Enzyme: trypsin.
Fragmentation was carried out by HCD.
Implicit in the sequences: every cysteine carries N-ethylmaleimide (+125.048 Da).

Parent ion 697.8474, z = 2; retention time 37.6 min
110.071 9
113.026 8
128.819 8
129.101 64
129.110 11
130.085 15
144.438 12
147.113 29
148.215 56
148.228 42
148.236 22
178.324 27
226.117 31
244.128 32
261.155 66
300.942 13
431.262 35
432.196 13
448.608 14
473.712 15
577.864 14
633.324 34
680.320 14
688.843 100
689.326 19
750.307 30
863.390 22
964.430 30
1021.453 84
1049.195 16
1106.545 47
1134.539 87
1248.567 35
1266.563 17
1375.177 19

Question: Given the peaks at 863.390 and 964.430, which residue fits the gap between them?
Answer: Gap: 101.040 | Match: threonine (T) | Residue mass: 101.048

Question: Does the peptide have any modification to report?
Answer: Modifications to report: none.

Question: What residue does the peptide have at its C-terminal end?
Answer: Residue: lysine (K).

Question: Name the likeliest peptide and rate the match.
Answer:
1. ERDYGELTGLNK (confident)

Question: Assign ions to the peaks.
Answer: 129.10 (y1-H2O); 130.09 (y1-NH3); 147.11 (y1); 244.13 (y2-NH3); 261.16 (y2); 431.26 (y4); 432.20 (b7 2+); 473.71 (b8-H2O 2+); 633.32 (y11 2+); 688.84 (p-H2O 2+); 689.33 (p-NH3 2+); 750.31 (b6); 863.39 (b7); 964.43 (b8); 1021.45 (b9); 1106.55 (a10); 1134.54 (b10); 1248.57 (b11)

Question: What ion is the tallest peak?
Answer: The m/z 688.843 peak is p-H2O 2+, meaning the whole peptide after loss of water.